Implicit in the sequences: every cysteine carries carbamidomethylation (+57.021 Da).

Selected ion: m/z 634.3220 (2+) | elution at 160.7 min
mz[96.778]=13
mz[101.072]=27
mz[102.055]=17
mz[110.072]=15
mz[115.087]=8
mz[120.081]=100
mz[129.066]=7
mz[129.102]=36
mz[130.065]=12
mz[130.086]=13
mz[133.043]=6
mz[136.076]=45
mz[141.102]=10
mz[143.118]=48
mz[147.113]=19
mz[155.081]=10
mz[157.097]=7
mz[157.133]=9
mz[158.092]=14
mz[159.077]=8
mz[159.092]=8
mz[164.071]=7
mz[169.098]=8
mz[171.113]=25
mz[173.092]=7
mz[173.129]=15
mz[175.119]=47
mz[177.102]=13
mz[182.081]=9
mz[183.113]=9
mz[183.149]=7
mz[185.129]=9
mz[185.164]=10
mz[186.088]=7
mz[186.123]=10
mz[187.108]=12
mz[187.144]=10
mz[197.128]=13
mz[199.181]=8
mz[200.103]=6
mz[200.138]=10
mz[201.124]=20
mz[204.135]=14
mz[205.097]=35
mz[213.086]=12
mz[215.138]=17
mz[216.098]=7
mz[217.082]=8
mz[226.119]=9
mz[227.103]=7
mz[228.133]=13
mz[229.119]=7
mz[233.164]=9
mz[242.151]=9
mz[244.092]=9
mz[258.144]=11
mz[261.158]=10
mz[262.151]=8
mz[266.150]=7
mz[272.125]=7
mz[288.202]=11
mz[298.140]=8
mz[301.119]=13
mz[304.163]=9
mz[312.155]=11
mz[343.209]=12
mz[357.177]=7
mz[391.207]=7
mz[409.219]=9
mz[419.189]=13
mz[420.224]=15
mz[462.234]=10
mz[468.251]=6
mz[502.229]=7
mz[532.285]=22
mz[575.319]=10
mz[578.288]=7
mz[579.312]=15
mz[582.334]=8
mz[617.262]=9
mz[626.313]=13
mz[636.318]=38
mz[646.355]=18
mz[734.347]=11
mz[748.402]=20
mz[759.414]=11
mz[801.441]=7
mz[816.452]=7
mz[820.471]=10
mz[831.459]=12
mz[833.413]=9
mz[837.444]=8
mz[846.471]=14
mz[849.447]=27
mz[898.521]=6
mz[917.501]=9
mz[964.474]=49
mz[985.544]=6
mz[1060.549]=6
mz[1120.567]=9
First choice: FGVDTLPEFSR
Confidence in the match: 0.99
Lower-ranked matches: -
Modified residues: none
Error: +3.9 ppm
Explained intensity: 28%
Bonds covered: 8 of 10
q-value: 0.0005
Labelled peaks: 120.081 -> Imm-F | 964.474 -> y8 | 175.119 -> y1 | 205.097 -> b2 | 849.447 -> y7 | 748.402 -> y6 | 102.055 -> Imm-E | 158.092 -> y1-NH3 | 419.189 -> b4 | 177.102 -> a2 | 1120.567 -> y10 | 409.219 -> y3 | 304.163 -> b3 | 262.151 -> y2 | 272.125 -> GVD internal | 502.229 -> b5-H2O | 391.207 -> y3-H2O

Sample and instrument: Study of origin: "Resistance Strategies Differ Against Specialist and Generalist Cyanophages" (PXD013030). Experimental condition: organism: Synechococcus; treatment: cyanophage infection. The peptides result from digestion with trypsin. Fragmentation was carried out by HCD, with Q Exactive as the instrument.